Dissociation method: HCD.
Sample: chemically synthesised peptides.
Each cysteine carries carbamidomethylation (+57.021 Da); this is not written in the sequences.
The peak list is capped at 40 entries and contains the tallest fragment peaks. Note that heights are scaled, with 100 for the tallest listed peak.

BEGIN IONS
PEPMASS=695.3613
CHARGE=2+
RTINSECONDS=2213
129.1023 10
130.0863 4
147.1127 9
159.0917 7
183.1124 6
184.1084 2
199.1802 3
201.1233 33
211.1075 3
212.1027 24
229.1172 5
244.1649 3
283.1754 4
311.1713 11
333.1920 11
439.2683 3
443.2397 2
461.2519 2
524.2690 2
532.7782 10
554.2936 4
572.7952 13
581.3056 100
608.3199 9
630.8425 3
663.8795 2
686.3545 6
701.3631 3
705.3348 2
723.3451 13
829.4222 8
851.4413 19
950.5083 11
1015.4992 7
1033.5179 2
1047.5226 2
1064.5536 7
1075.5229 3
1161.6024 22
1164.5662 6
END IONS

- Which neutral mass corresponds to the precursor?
  That works out to 1388.708 Da: (m/z − 1.00728) × 2.

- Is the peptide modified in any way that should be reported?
  No modifications to list.

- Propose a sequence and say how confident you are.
  1. EVPNVKDFQWK (99%)

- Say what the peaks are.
  129.1023 [y1-H2O] | 130.0863 [y1-NH3] | 147.1127 [y1] | 159.0917 [imm. W] | 184.1084 [int. PN-CO] | 201.1233 [a2] | 211.1075 [b2-H2O] | 212.1027 [int. PN] | 229.1172 [b2] | 311.1713 [int. VPN] | 333.1920 [y2] | 439.2683 [int. PNVK] | 443.2397 [y3-H2O] | 461.2519 [y3] | 524.2690 [y8-NH3(2+)] | 532.7782 [y8(2+)] | 554.2936 [int. PNVKD] | 572.7952 [y9-NH3(2+)] | 581.3056 [y9(2+)] | 608.3199 [y4] | 630.8425 [y10(2+)] | 686.3545 [p-H2O(2+)] | 701.3631 [int. PNVKDF] | 705.3348 [y5-H2O] | 723.3451 [y5] | 851.4413 [y6] | 950.5083 [y7] | 1047.5226 [y8-NH3] | 1064.5536 [y8] | 1161.6024 [y9]

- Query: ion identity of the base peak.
  The ion y9(2+) gives the peak at m/z 581.3056; it corresponds to the last 9 residues (PNVKDFQWK), charge 2+.

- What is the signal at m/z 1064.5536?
  The peak at m/z 1064.5536 is assigned to y8, which represents the last 8 residues (NVKDFQWK), charge 1+.

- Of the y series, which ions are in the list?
  y1, y2, y3, y4, y5, y6, y7, y8, y9 and y10.